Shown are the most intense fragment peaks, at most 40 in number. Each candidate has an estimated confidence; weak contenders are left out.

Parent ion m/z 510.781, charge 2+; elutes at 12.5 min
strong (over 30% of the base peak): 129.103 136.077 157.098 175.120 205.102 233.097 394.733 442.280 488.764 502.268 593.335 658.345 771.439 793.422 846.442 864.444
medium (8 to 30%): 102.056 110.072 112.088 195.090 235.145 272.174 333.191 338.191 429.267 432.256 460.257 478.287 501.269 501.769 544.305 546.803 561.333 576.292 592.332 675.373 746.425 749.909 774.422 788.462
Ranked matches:
1) TMINMVRR 0.99
Mods: none | Intensity explained: 50% | Bond coverage: 5 of 7 | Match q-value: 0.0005 | Protein match: Imidazole glycerol phosphate synthase subunit HisF (hisF, A0A8S0Y3U1) | Measured neutral mass: 1019.547 Da | Order not shown by the fragments: M5-R7
Peak assignments: {"112.088": "immonium R-NH3", "175.120": "y(1)", "205.102": "a(2)", "233.097": "b(2)", "338.191": "y(5)²⁺", "394.733": "y(6)²⁺", "460.257": "y(7)²⁺", "501.769": "p-H2O²⁺", "502.268": "p-NH3²⁺", "544.305": "y(4)-NH3", "561.333": "y(4)", "658.345": "y(5)-NH3", "675.373": "y(5)", "771.439": "y(6)-NH3", "788.462": "y(6)", "846.442": "b(7)"}

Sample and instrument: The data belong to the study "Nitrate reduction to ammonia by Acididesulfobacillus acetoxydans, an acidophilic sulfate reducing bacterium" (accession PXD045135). Species: Acididesulfobacillus acetoxydans. The sample: strain: DSM 29876; material: cells; medium: anoxic basal medium with glycerol and yeast extract; time: mid-exponential phase; treatment: sulfate as electron acceptor (20 mM sulfate). Enzymatic digestion was performed using trypsin. The spectra come from Orbitrap Exploris 480, and fragmentation was by HCD.